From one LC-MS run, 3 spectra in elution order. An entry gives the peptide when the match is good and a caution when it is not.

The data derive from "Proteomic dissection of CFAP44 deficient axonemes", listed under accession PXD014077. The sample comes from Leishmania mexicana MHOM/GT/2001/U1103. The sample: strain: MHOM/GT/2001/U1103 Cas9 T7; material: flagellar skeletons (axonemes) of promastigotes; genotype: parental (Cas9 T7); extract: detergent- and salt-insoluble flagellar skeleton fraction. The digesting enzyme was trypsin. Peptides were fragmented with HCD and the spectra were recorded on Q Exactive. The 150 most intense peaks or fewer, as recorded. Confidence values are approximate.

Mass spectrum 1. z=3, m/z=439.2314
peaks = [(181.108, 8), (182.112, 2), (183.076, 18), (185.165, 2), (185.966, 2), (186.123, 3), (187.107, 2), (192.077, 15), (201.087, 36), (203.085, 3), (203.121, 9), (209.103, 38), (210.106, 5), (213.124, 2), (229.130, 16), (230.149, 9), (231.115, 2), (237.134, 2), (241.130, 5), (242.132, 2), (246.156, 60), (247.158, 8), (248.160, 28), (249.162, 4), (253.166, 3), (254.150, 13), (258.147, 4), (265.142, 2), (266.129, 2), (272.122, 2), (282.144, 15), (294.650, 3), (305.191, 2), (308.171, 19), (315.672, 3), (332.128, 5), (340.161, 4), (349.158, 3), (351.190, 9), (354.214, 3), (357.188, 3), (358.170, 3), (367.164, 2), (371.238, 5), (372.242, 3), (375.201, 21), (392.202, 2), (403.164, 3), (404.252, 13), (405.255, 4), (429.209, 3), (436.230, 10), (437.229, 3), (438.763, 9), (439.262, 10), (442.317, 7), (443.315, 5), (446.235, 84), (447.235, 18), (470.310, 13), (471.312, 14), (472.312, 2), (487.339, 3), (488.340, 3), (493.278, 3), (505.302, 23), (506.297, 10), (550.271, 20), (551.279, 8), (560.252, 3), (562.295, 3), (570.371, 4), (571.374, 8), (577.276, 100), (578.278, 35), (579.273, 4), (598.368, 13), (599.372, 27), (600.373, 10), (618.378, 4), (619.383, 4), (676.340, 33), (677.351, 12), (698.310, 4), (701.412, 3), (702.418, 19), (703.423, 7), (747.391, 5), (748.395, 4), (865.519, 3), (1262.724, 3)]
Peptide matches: {"AHVQNM[Oxidation]ITGVTK at M+1": 0.99}
Matched intensity: 21%; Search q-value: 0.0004; Protein match: Putative 60S ribosomal protein L9 (LMXM_21_1050, E9AV89); Location: 74-85
Assigned peaks: 181.108 -> a2, 182.112 -> a2 iso1, 209.103 -> b2, 210.106 -> b2 iso1, 230.149 -> y2-H2O, 248.160 -> y2, 249.162 -> y2 iso1, 258.147 -> internal TGV, 308.171 -> b3, 349.158 -> b6^2, 404.252 -> y4, 405.255 -> y4 iso1, 436.230 -> b4, 505.302 -> y5, 550.271 -> b5, 551.279 -> b5 iso1, 618.378 -> y6, 619.383 -> y6 iso1

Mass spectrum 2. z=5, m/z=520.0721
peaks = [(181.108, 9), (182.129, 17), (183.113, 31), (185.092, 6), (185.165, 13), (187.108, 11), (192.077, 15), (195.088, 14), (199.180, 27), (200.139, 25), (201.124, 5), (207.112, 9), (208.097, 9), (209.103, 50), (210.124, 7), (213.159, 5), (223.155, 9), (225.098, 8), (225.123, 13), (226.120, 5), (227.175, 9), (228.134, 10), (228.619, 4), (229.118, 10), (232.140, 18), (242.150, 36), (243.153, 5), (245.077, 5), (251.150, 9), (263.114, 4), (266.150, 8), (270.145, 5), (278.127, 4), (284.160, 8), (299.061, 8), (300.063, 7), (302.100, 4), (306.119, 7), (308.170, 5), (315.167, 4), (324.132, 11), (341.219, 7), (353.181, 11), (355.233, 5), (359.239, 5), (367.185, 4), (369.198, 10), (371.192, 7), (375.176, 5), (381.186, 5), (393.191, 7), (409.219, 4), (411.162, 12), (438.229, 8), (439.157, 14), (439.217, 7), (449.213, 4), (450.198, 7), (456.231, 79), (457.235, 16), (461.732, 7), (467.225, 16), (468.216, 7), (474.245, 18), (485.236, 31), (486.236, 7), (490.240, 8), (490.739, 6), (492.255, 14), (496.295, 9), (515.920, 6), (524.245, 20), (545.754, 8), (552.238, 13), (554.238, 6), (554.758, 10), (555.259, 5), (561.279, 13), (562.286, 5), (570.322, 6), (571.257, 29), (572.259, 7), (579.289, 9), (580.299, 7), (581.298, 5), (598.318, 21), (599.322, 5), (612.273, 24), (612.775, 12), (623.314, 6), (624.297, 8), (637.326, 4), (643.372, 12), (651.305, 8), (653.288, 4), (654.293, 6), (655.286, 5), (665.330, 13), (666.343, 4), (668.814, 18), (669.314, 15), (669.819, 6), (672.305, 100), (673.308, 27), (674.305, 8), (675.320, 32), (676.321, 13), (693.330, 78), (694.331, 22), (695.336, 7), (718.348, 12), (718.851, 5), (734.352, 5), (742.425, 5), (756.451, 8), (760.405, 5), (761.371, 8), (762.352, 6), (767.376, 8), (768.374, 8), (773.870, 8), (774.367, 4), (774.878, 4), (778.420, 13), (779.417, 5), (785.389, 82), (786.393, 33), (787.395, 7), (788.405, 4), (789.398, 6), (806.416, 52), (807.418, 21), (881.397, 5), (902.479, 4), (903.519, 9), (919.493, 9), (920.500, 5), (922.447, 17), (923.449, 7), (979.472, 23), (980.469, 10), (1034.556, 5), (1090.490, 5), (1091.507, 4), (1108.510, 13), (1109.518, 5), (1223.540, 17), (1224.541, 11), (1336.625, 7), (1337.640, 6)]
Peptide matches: {"AHPSVSNILLQVLDEGHLTDSHGR at M+1": 0.98}
Matched intensity: 78%; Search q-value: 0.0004; Protein match: ATP-dependent Clp protease subunit, heat shock protein 78 (HSP78) (LMXM_02_0710, E9AJN3); Location: 624-647
Assigned peaks: 181.108 -> a2, 185.092 -> internal PS, 185.165 -> internal VL-CO, 187.108 -> internal SV, 195.088 -> internal GH, 199.180 -> internal IL-CO, 200.139 -> internal NI-CO, 201.124 -> internal LD-CO, 209.103 -> b2, 213.159 -> internal VL, 223.155 -> internal HL-CO, 225.098 -> internal SH, 227.175 -> internal IL, 228.134 -> internal NI, 228.619 -> y4^2, 229.118 -> internal LD, 232.140 -> y2, 242.150 -> internal LQ, 243.153 -> internal LQ iso1, 245.077 -> internal DE, 251.150 -> internal HL, 266.150 -> internal PSV-H2O, 284.160 -> internal PSV, 302.100 -> internal DEG, 306.119 -> internal EGH-H2O, 308.170 -> internal GHL, 315.167 -> internal SNI, 324.132 -> internal EGH, 341.219 -> internal NIL, 355.233 -> internal LLQ, 369.198 -> y3, 371.192 -> internal PSVS, 375.176 -> b4-H2O, 393.191 -> b4, 409.219 -> internal GHLT, 439.157 -> internal DEGH, 456.231 -> y4, 457.235 -> y4 iso1, 461.732 -> y8^2, 467.225 -> internal HLTD, 474.245 -> b5-H2O, 485.236 -> internal PSVSN, 486.236 -> internal PSVSN iso1, 490.240 -> y9^2, 490.739 -> y9^2 iso1, 492.255 -> b5, 545.754 -> y10-H2O^2, 554.758 -> y10^2, 555.259 -> y10^2 iso1, 561.279 -> b6-H2O, 562.286 -> b6-H2O iso1, 571.257 -> y5, 572.259 -> y5 iso1, 579.289 -> b6, 598.318 -> internal PSVSNI, 599.322 -> internal PSVSNI iso1, 612.273 -> y11^2, 612.775 -> y11^2 iso1, 654.293 -> y6-H2O, 668.814 -> y12^2, 669.314 -> y12^2 iso1, 669.819 -> y12^2 iso2, 672.305 -> y6, 673.308 -> y6 iso1, 674.305 -> y6 iso2, 675.320 -> b7-H2O, 676.321 -> b7-H2O iso1, 693.330 -> b7, 694.331 -> b7 iso1, 695.336 -> b7 iso2, 718.348 -> y13^2, 718.851 -> y13^2 iso1, 767.376 -> y7-H2O, 768.374 -> y7-H2O iso1, 773.870 -> y14-NH3^2, 774.367 -> y14-NH3^2 iso1, 778.420 -> a8, 779.417 -> a8 iso1, 785.389 -> y7, 786.393 -> y7 iso1, 787.395 -> y7 iso2, 788.405 -> y7 iso3, 806.416 -> b8, 807.418 -> b8 iso1, 902.479 -> b9-NH3, 919.493 -> b9, 920.500 -> b9 iso1, 922.447 -> y8, 923.449 -> y8 iso1, 979.472 -> y9, 980.469 -> y9 iso1, 1108.510 -> y10, 1109.518 -> y10 iso1, 1223.540 -> y11, 1224.541 -> y11 iso1, 1336.625 -> y12, 1337.640 -> y12 iso1

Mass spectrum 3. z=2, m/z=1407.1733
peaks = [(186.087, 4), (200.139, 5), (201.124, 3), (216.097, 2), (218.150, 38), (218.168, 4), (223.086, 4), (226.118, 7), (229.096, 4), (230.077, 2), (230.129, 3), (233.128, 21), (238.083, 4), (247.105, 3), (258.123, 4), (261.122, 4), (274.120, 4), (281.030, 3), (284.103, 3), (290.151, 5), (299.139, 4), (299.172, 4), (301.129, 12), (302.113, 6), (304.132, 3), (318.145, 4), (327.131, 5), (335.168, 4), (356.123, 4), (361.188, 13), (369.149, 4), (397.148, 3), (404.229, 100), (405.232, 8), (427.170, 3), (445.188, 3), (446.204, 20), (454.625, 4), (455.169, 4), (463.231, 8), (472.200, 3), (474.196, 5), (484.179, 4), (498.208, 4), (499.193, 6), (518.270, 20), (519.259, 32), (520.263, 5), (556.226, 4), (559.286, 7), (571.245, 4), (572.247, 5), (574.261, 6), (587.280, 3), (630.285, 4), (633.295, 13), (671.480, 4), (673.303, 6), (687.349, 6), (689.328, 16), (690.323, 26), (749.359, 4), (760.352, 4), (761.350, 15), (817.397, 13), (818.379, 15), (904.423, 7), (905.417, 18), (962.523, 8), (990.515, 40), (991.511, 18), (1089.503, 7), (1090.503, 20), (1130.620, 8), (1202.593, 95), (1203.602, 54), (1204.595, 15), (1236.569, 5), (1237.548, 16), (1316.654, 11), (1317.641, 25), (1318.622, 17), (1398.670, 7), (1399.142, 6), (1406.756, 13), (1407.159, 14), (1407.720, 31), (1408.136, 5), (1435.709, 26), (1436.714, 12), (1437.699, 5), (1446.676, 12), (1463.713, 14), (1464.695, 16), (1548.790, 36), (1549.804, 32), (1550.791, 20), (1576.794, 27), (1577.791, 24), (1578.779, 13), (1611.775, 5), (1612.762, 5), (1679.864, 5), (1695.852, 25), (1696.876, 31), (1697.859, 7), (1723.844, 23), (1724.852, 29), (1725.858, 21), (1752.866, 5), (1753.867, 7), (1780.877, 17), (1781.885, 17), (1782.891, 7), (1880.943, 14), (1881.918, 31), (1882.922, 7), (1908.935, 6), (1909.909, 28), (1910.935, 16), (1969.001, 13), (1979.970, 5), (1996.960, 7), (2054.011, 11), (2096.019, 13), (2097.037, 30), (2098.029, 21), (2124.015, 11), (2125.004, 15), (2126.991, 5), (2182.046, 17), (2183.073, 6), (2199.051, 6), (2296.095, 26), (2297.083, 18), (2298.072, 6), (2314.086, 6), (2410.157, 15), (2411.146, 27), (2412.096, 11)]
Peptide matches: {"AGPYGQLFRPDNFIFGQSGAGNN[Deamidated]WAK": 0.75, "AGPYGQLFRPDNFIFGQSGAGN[Deamidated]NWAK": 0.25}
Positional isomers that this scan does not fully resolve.
Assigned peaks for the first candidate: 186.087 -> internal GQ, 200.139 -> y2-H2O, 201.124 -> y2-NH3, 216.097 -> internal QS, 218.150 -> y2, 226.118 -> b3, 230.077 -> internal DN, 230.129 -> internal WA-CO, 233.128 -> internal PY-CO, 258.123 -> internal WA, 261.122 -> internal PY, 274.120 -> internal N[Deamidated]W-CO, 299.172 -> internal GQL, 302.113 -> internal N[Deamidated]W, 318.145 -> internal GPY, 327.131 -> internal PDN, 404.229 -> y3, 405.232 -> y3 iso1, 446.204 -> b5, 474.196 -> internal PDNF, 519.259 -> y4, 520.263 -> y4 iso1, 559.286 -> internal PYGQL, 574.261 -> b6, 587.280 -> internal PDNFI, 633.295 -> y5, 673.303 -> y6-NH3, 687.349 -> b7, 690.323 -> y6, 749.359 -> y14^2, 761.350 -> y7, 817.397 -> b8-NH3, 818.379 -> y8, 905.417 -> y9, 962.523 -> a9, 990.515 -> b9, 991.511 -> b9 iso1, 1090.503 -> y11, 1202.593 -> b11, 1203.602 -> b11 iso1, 1204.595 -> b11 iso2, 1237.548 -> y12, 1316.654 -> b12, 1398.670 -> parent-NH3^2, 1435.709 -> a13, 1436.714 -> a13 iso1, 1446.676 -> b13-NH3, 1463.713 -> b13, 1548.790 -> a14, 1549.804 -> a14 iso1, 1576.794 -> b14, 1577.791 -> b14 iso1, 1611.775 -> y15, 1723.844 -> b15, 1724.852 -> b15 iso1, 1725.858 -> b15 iso2, 1780.877 -> b16, 1781.885 -> b16 iso1, 1782.891 -> b16 iso2, 1880.943 -> a17, 1908.935 -> b17, 1979.970 -> y18, 2124.015 -> b20, 2125.004 -> b20 iso1, 2126.991 -> y19, 2410.157 -> b23, 2411.146 -> b23 iso1